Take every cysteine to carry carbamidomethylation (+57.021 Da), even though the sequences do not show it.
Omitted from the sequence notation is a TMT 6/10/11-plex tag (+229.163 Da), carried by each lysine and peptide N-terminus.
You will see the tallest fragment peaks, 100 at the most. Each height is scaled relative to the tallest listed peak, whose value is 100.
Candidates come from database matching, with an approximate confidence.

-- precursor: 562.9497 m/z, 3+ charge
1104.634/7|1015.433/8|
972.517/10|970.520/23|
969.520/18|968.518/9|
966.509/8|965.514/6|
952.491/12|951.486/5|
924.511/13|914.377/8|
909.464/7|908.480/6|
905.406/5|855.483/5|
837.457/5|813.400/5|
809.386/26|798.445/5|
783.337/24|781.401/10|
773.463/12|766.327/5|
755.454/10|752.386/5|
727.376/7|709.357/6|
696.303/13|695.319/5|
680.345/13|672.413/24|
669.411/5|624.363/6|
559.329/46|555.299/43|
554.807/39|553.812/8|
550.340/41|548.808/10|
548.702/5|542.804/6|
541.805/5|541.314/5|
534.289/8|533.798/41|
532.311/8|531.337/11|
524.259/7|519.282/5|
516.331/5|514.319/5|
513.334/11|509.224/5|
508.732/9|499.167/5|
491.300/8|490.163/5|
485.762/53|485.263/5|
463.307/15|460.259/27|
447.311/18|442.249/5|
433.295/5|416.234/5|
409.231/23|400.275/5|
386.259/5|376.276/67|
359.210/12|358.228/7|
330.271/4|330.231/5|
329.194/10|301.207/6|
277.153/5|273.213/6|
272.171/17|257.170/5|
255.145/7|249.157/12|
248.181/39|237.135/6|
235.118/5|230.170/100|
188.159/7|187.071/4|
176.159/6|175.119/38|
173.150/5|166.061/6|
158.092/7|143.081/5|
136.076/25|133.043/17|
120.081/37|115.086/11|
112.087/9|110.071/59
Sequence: ETVITMSGDDHPR
Conf.: very strong
Chemical formula: C67[13C]4H116N19[15N]O25S
Precursor mass error: +1.6 ppm
Explained intensity: 34%
Protein: Prolow-density lipoprotein receptor-related protein 1 (LRP1, Q07954)
Protein's organism: Homo sapiens
Measured neutral mass: 1685.827 Da
Residues the ladder does not order: G8-D9
Fragment ions:
110.071 → immonium H
112.087 → immonium R-NH3
158.092 → y1-NH3+
175.119 → y1+
230.170 → tag ion
255.145 → y2-NH3+
272.171 → y2+
359.210 → b1+
409.231 → y3+
442.249 → b2-H2O+
460.259 → b2+
524.259 → y4+
531.337 → a3+
541.314 → b3-H2O+
559.329 → b3+
672.413 → b4+
696.303 → y6+
755.454 → b5-H2O+
773.463 → b5+
783.337 → y7+
914.377 → y8+
1015.433 → y9+

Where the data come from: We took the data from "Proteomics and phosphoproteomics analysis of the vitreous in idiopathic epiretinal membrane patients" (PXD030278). The biological source of the sample is Homo sapiens. Digested with trypsin. Fragmentation was carried out by HCD, with Orbitrap Exploris 480 as the instrument.